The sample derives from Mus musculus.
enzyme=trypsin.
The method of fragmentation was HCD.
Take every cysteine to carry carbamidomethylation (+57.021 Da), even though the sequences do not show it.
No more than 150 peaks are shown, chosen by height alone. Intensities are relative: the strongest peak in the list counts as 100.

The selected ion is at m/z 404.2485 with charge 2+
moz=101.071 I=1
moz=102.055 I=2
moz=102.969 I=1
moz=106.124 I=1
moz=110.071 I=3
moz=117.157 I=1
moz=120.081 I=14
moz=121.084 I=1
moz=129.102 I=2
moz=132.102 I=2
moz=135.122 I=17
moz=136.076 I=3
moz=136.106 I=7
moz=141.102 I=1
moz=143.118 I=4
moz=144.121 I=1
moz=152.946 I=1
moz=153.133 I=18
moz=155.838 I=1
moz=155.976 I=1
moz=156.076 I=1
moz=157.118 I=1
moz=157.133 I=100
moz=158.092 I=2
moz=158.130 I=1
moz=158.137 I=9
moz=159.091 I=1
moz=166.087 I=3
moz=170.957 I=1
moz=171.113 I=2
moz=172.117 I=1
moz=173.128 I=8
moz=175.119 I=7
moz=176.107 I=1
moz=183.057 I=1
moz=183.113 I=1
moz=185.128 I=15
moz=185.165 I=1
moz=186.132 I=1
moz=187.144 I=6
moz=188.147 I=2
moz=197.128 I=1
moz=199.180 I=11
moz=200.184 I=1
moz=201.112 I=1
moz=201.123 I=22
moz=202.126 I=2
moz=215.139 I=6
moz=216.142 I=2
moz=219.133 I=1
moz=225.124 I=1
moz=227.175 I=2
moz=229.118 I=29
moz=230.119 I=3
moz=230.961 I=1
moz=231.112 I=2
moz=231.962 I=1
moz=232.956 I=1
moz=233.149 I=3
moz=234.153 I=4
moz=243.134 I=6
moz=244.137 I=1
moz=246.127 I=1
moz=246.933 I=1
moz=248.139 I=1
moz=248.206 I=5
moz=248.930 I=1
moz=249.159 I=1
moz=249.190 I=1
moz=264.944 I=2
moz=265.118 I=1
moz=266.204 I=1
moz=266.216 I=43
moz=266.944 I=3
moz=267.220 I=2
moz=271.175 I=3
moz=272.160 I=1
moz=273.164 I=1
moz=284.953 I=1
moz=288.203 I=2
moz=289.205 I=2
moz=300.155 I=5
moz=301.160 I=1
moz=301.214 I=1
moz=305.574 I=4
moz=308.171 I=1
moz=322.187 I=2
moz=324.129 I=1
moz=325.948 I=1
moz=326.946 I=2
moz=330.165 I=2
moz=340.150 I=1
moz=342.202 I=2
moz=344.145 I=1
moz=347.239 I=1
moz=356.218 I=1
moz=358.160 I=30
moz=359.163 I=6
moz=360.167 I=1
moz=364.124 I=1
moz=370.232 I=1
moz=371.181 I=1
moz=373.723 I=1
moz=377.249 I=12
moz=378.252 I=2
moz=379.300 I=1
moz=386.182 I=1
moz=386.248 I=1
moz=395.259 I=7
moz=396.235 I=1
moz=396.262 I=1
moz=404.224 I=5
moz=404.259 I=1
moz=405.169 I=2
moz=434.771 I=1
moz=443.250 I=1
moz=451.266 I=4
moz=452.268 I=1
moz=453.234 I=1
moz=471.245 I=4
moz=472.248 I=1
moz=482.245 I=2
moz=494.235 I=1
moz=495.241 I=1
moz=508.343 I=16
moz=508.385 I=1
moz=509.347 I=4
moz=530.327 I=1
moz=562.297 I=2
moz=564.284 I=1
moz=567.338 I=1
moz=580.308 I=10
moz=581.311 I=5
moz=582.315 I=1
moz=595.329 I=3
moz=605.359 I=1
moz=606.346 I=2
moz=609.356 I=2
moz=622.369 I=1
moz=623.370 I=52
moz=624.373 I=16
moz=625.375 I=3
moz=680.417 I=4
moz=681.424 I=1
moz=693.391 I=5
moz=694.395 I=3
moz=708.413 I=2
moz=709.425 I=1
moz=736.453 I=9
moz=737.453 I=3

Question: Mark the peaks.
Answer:
  102.055 imm. E
  135.122 y1-H2O
  136.106 y1-NH3
  153.133 y1
  157.133 a2
  158.137 a2 M+1
  185.128 b2
  186.132 b2 M+1
  201.123 internal LD-CO
  202.126 internal LD-CO M+1
  215.139 internal LE-CO
  216.142 internal LE-CO M+1
  225.124 internal LE-H2O
  229.118 internal LD
  230.119 internal LD M+1
  243.134 internal LE
  244.137 internal LE M+1
  248.206 y2-H2O
  249.190 y2-NH3
  266.216 y2
  267.220 y2 M+1
  272.160 a3
  300.155 b3
  301.160 b3 M+1
  340.150 internal DLE-H2O
  342.202 internal LDL
  356.218 internal LEL
  358.160 internal DLE
  359.163 internal DLE M+1
  360.167 internal DLE M+2
  377.249 y3-H2O
  378.252 y3-H2O M+1
  395.259 y3
  396.262 y3 M+1
  471.245 internal LDLE
  472.248 internal LDLE M+1
  508.343 y4
  509.347 y4 M+1
  605.359 y5-H2O
  606.346 y5-NH3
  623.370 y5
  624.373 y5 M+1
  625.375 y5 M+2
  736.453 y6
  737.453 y6 M+1

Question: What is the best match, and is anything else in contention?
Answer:
1. ALDLELK[Label:13C(6)] 0.95

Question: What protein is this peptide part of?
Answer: Annexin A1 (Anxa1, P10107), residues 251 to 257; number of other genes with the same peptide: 1.